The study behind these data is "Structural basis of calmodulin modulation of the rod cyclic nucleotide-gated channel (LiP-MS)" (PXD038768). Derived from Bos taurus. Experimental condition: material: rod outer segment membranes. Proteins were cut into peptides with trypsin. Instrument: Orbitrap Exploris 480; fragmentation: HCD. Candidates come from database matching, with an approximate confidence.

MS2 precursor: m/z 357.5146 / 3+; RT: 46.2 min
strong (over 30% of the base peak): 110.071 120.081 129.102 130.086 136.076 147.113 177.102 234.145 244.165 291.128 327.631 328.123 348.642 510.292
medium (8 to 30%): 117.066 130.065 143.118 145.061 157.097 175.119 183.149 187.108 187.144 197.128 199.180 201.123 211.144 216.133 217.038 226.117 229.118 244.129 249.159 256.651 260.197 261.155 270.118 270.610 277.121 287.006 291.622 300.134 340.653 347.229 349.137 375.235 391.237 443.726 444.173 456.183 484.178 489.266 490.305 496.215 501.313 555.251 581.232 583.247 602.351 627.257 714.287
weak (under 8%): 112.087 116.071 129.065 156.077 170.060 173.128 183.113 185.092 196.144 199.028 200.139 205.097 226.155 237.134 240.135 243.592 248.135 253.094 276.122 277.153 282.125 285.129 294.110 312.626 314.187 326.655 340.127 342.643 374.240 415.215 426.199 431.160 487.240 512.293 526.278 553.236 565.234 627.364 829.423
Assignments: {"110.071": "Imm-H", "129.102": "y1-H2O", "130.086": "y1-NH3", "147.113": "y1", "157.097": "a2", "185.092": "b2", "260.197": "y2", "314.187": "y5^2", "340.127": "internal SDH", "340.653": "b7^2", "391.237": "y3", "415.215": "y7^2", "443.726": "y8^2", "444.173": "b5", "487.240": "y9^2", "490.305": "y4", "553.236": "a6", "581.232": "b6", "627.364": "y5", "829.423": "y7"}
Possible identities:
- PSGSDHVMLK	99%
Elemental formula: C45H75N13O15S; Share of listed intensity explained: 28%; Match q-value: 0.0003; Specificity: one end was not made by the enzyme; Residues the ladder does not order: S4-D5